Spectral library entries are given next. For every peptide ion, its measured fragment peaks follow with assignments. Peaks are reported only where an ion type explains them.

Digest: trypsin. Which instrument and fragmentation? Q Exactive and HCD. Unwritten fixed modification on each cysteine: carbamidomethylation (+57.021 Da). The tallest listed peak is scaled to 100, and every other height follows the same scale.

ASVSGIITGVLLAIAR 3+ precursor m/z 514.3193
131.081 14 a2
157.133 9 int LA-28
159.076 16 b2
175.118 36 y1
185.128 11 int LA
187.107 5 int SV
187.145 6 int IT-28
199.180 19 int II-28
215.139 11 int IT
226.118 6 int VSG-18
227.174 6 int II
229.129 12 y2-17
240.133 22 b3-18
244.131 7 int VSG
246.156 13 y2
258.145 23 b3
342.213 7 y3-17
359.240 40 y3
371.230 12 int SGII
430.277 94 y4
497.272 14 b6-18
543.360 100 y5
628.361 8 b7
656.446 55 y6
755.506 11 y7
768.423 9 b9-18
786.432 7 b9
812.536 30 y8
913.581 36 y9
1026.651 7 y10
Probability correct: 99%

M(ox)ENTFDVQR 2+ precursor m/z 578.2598
112.087 14 imm R-17
120.081 39 imm F
158.092 12 y1-17
175.119 100 y1
213.086 15 b2-64
249.090 62 a2
259.075 31 b2-18
277.085 41 b2
286.148 23 y2-17
303.177 37 y2
327.128 27 b3-64
391.127 19 b3
402.245 98 y3
517.271 80 y4
664.340 71 y5
747.371 12 y6-18
765.388 75 y6
789.342 26 b7-64
861.418 13 y7-18
862.407 34 y7-17
879.431 91 y7
991.454 13 y8-17
1008.475 24 y8
Probability correct: 99%

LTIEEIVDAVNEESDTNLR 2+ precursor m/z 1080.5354
175.119 19 y1
187.144 12 a2
197.128 14 b2-18
215.139 32 b2
241.081 5 int EE-18
243.134 22 int IE
259.093 22 int EE
288.202 10 y2
310.213 34 b3-18
326.170 9 int TIE-18
328.223 6 b3
344.181 16 int TIE
354.164 11 int IEE-18
372.175 53 int IEE
402.244 14 y3
439.254 11 b4-18
457.267 18 b4
471.246 5 int EEIV
485.257 13 int IEEI
503.291 47 y4
558.310 11 a5
568.297 46 b5-18
586.307 44 b5
618.321 10 y5
671.398 6 a6
681.383 17 b6-18
699.383 14 b6
705.352 33 y6
780.446 8 b7-18
834.388 27 y7
963.440 22 y8
1060.448 12 y9-17
1077.477 98 y9
1176.546 54 y10
1230.555 6 y11-17
1247.587 62 y11
1345.576 10 y12-17
1362.607 100 y12
1444.640 9 y13-17
1461.679 88 y13
1574.748 25 y14
1703.792 9 y15
Probability correct: 99%

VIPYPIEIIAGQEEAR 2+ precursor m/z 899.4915
136.075 19 imm Y
175.118 18 y1
183.149 43 int IP-28
185.129 7 int IA
185.165 36 a2
211.143 27 int IP
213.159 25 b2
233.128 86 int PY-28
243.133 7 int IE
246.156 12 y2
257.125 5 int AGQ
261.123 49 int PY
310.212 10 b3
340.186 48 int PIE
358.176 10 int PYP
375.198 6 y3
453.270 34 int PIEI
471.261 6 int IPYP
504.239 6 y4
600.301 11 int PYPIE
632.295 5 y5
663.358 23 y12^2
689.321 46 y6
713.385 9 int PYPIEI
744.886 10 y13^2
760.358 57 y7
873.440 58 y8
986.526 36 y9
1115.568 48 y10
1228.639 12 y11
1325.704 100 y12
1488.753 6 y13
1489.757 7 y13 13C
1585.820 20 y14
Probability correct: 99%